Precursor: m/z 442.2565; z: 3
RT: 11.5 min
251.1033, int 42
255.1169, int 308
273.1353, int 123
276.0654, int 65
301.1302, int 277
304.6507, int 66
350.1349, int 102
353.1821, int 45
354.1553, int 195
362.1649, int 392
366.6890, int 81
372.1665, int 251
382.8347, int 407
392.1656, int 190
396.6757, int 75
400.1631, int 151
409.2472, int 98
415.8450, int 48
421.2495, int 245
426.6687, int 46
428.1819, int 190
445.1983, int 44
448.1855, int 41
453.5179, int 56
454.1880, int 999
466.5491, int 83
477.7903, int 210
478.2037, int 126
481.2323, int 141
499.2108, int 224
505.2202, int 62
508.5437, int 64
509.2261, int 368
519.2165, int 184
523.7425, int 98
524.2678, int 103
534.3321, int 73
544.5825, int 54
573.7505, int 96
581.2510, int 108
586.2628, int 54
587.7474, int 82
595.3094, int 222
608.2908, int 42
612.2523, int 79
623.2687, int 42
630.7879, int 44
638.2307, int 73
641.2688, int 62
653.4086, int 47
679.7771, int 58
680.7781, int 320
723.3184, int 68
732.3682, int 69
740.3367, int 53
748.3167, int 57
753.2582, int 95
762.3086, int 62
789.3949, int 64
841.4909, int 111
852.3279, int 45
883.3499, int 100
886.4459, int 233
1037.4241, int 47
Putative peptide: EQILSTAHAVKK
P(correct): 90%
Modified residues: none
Monoisotopic mass: 1323.7510 Da
Precursor mass error: -2.5 ppm
Protein: Phospho-2-dehydro-3-deoxyheptonate aldolase (aroF, Q1CZH7)
Residues: 108-119
Organism: Myxococcus xanthus
Measured neutral mass: 1323.748 Da
Residues whose order the peaks leave open: E1-Q2, S5-T6, A7-K12
Assigned peaks: y6+ at 653.4086; y8+ at 841.4909; y8++ at 421.2495; y9++ at 477.7903; y10++ at 534.3321; b3-H2O+ at 353.1821

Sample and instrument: The material is from Myxococcus xanthus DK 1622. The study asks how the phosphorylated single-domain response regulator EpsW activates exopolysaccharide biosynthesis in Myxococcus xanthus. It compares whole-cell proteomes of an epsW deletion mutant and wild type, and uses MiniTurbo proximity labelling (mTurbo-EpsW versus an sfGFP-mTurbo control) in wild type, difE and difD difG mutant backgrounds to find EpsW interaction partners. Experimental condition: strain: DK1622 background; material: cells. Peptides were generated by digestion with trypsin. Fragmentation: HCD; instrument: Orbitrap Exploris 480.